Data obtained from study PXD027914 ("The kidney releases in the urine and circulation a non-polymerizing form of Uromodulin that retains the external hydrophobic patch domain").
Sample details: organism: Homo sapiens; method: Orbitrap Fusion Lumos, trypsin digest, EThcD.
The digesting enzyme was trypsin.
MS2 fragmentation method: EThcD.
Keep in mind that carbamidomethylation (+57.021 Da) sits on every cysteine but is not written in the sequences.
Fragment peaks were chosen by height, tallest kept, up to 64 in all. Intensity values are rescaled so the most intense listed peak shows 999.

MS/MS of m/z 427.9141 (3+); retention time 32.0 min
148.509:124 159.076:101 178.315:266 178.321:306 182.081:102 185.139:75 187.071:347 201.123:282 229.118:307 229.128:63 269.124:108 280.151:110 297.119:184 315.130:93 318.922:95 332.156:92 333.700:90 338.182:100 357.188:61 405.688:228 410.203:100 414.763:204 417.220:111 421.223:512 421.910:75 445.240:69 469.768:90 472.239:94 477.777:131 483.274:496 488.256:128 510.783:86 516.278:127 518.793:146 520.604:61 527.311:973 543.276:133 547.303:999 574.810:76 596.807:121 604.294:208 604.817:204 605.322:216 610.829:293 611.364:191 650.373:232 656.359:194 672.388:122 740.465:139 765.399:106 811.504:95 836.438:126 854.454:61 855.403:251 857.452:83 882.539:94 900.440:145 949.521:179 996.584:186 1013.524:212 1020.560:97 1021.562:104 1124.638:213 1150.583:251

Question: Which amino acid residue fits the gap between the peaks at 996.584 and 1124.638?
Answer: The gap is 128.054, which matches glutamine (Q), residue mass 128.059.

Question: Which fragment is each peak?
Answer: y3 417.220, y4 488.256, y5^2 280.151, y9^2 477.777, y10^2 527.311, z4 472.239, z5 543.276, z6 656.359, z9^2 469.768, b2 229.118, c7 740.465, c8 811.504, c9 882.539, c10 996.584, c11 1124.638, y10-NH3^2 518.793, a2 201.123, prec-H2O^3 421.910

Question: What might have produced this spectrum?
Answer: DLVKPGLAANQR - 99%

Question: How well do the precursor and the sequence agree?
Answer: theoretical_mz=427.9140; error=+0.3 ppm.